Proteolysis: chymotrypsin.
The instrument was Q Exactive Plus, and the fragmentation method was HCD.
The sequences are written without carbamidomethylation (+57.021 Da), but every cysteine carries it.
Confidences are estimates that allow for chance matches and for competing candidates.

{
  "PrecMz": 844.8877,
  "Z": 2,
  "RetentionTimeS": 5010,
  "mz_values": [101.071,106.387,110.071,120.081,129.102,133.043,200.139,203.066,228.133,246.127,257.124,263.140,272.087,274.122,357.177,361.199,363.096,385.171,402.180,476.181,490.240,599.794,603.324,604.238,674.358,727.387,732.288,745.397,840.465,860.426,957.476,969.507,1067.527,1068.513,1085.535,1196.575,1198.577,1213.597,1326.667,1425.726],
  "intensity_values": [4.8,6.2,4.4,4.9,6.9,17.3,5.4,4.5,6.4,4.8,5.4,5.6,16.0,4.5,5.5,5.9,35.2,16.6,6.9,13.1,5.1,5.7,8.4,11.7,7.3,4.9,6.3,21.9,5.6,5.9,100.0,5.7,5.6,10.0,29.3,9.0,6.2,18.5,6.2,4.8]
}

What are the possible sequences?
{"SDCLQQPDAALERW": 0.99}

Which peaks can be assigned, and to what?
y2: 361.199
y3: 490.240
y4: 603.324
y5: 674.358
y6: 745.397
y7: 860.426
y8: 957.476
y9: 1085.535
y10: 1213.597
y11: 1326.667
b2: 203.066
b3: 363.096
b4: 476.181
b5: 604.238
y6-H2O: 727.387
y9-H2O: 1067.527
y9-NH3: 1068.513
y10-NH3: 1196.575
int. CL-CO: 246.127
int. QQ: 257.124
int. CL: 274.122
int. CLQ: 402.180
imm(Q): 101.071
imm(C(cam)): 133.043

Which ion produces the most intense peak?
The ion y8 gives the peak at m/z 957.476; it corresponds to the last 8 residues (PDAALERW), charge 1+.